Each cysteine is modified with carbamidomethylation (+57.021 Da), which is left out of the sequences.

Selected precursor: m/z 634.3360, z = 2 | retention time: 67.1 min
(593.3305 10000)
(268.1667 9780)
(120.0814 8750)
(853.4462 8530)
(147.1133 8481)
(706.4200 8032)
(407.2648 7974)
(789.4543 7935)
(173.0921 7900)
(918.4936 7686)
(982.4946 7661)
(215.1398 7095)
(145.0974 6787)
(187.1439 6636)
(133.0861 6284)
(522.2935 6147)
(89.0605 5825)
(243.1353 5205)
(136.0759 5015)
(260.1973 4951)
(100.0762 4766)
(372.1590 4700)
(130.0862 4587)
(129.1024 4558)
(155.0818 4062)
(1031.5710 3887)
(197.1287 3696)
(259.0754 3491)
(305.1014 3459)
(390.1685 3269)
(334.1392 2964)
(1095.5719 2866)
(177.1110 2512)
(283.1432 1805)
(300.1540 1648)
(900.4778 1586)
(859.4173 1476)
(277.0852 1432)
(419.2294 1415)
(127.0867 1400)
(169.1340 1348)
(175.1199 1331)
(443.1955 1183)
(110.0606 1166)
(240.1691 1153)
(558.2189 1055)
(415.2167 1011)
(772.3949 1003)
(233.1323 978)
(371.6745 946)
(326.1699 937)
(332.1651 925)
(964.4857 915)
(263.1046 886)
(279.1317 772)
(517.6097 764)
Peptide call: ATLEM[+15.9949]LADFLK (confidence 0.99)
Modifications: oxidation on M5
Calculated mass: 1266.6530 Da
Precursor error: +3.5 ppm
Matched intensity: 77%
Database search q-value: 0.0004
Protein match: Ubiquitin-activating enzyme E1 1 (SMACR_01774, A0A8S9A3E3)
Protein positions: 662-672
Protein's organism: Sordaria macrospora
Measured neutral mass: 1266.657 Da
Residues the ladder does not order: A1-T2
Assigned peaks:
  147.1133 y1
  260.1973 y2
  407.2648 y3
  522.2935 y4
  593.3305 y5
  706.4200 y6
  853.4462 y7
  982.4946 y8
  1095.5719 y9
  173.0921 b2
  415.2167 b4
  129.1024 y1-H2O
  130.0862 y1-NH3
  789.4543 y7-CH4SO
  918.4936 y8-CH4SO
  964.4857 y8-H2O
  155.0818 b2-H2O
  268.1667 b3-H2O
  145.0974 a2
  187.1439 internal-TL-CO
  197.1287 internal-TL-H2O
  215.1398 internal-TL
  243.1353 internal-LE
  259.0754 internal-EM[+15.9949]-H2O
  263.1046 internal-DF
  277.0852 internal-EM[+15.9949]
  300.1540 internal-LAD
  332.1651 internal-M[+15.9949]LA
  334.1392 internal-ADF
  372.1590 internal-LEM[+15.9949]-H2O
  390.1685 internal-LEM[+15.9949]
  120.0814 Imm-F

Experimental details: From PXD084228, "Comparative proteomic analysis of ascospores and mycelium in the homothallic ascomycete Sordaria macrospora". The sample material stems from Sordaria macrospora. Protein digestion was performed with trypsin. The peptide ions were fragmented by HCD; the mass spectrometer was Q Exactive HF.